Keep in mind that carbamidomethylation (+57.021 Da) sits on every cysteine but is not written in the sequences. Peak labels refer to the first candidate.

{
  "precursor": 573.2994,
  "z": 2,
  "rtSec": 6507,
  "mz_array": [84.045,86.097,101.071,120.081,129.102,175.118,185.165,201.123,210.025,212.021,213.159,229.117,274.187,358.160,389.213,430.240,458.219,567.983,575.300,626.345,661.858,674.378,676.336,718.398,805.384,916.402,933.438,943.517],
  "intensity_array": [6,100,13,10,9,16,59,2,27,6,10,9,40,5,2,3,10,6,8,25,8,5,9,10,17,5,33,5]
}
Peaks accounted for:
ion	m/z
y1	175.12
y2	274.19
y3	389.21
y5	676.34
y6	805.38
y7	933.44
b2	213.16
y7-18^2	458.22
a2	185.17
imm E-18	84.05
imm L/I	86.10
imm Q	101.07
What it could be: {"VIQETWDVR": "99%"}
Mods: none; Formula: C51H80N14O16; Calculated monoisotopic mass: 1144.5877 Da; Precursor mass error: -3.0 ppm; Cleavages seen: 6 of 8; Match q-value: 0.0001; Source protein: Glycine-betaine dioxygenase subunit (gbcB, Q88R18); Organism: Pseudomonas putida; Neutral mass: 1144.584 Da

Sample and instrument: Source species: Pseudomonas putida KT2440. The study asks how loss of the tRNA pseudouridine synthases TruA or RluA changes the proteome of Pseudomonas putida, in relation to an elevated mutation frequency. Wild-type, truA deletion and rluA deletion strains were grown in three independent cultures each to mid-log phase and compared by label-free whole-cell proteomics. The sample: strain: PaW85 (KT2440 isogenic); material: whole cells; genotype: wild type; medium: M9 glucose + casamino acids; time: mid-log phase. Digestion: trypsin. Acquisition instrument: LTQ Orbitrap XL.